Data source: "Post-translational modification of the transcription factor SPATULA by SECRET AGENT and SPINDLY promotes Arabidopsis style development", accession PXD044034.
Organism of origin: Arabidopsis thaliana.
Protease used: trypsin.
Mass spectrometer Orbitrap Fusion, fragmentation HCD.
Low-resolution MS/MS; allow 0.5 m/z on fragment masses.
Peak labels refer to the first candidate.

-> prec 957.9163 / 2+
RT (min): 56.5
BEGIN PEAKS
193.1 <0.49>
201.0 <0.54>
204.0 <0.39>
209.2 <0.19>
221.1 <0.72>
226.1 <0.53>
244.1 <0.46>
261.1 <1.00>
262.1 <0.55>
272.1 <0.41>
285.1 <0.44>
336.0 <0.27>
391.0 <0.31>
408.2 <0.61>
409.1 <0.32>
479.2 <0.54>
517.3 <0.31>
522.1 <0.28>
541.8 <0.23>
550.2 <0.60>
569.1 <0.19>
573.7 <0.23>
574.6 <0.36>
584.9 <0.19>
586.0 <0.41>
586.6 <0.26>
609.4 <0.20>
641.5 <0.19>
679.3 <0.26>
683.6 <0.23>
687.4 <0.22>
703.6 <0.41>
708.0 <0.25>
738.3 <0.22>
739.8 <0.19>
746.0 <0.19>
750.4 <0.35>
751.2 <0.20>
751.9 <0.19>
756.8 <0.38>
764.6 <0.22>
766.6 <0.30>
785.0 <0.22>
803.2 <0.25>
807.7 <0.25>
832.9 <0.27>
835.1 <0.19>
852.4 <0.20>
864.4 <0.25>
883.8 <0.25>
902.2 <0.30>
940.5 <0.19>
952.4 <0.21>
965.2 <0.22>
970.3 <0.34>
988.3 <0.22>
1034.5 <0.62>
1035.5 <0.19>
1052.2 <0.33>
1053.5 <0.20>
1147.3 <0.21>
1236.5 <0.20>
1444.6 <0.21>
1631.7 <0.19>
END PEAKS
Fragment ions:
y2-NH3	244.1
y2	261.1
b2	285.1
y3	408.2
y4	479.2
y5	550.2
b5-NH3	569.1
b5	586.0
y6	679.3
b6	687.4
y7	750.4
y7 iso1	751.2
b8	965.2
b9	1052.2
b11	1236.5
y13	1444.6
Potential peptides:
  HM(+15.99)N(+0.98)ADTDYSIAEAAFNK [95%]
Formula: C81H119N21O31S; Theoretical neutral mass: 1913.8102 Da; Matched intensity: 31%; From protein: Maltose/maltodextrin-binding periplasmic protein (malE, P0AEX9); Residues: 229-245; Species: Escherichia coli; Observed mass: 1913.818 Da; Residues the ladder does not order: H1-M2, N3-A4, D7-Y8, N16-K17